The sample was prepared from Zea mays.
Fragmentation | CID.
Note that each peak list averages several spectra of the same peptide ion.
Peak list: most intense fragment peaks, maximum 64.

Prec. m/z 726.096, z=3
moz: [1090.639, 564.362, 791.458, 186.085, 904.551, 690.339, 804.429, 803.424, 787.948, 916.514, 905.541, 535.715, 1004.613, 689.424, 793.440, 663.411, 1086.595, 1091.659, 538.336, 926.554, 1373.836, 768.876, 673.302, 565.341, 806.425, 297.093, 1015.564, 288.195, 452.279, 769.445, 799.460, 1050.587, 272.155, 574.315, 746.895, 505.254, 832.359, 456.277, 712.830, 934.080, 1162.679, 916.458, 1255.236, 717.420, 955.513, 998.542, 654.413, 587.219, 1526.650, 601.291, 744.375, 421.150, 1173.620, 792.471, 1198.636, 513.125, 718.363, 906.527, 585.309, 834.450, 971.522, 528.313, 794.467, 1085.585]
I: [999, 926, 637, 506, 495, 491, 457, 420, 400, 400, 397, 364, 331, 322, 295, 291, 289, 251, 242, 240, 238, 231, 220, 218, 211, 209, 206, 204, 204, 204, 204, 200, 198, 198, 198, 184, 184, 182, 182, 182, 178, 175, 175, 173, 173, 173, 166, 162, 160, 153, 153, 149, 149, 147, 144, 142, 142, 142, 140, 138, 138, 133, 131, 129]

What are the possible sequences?
ALFESAALIVASVIQVYLLR 0.99

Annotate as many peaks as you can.
288.195 [y2], 564.362 [y4], 601.291 [b6-18], 663.411 [y5], 690.339 [b7], 791.458 [y6], 792.471 [y6 isotope], 803.424 [b8], 904.551 [y7], 905.541 [y7 isotope], 916.514 [b9], 1015.564 [b10], 1086.595 [b11], 1090.639 [y9], 1091.659 [y9 isotope], 1173.620 [b12], 1373.836 [y12]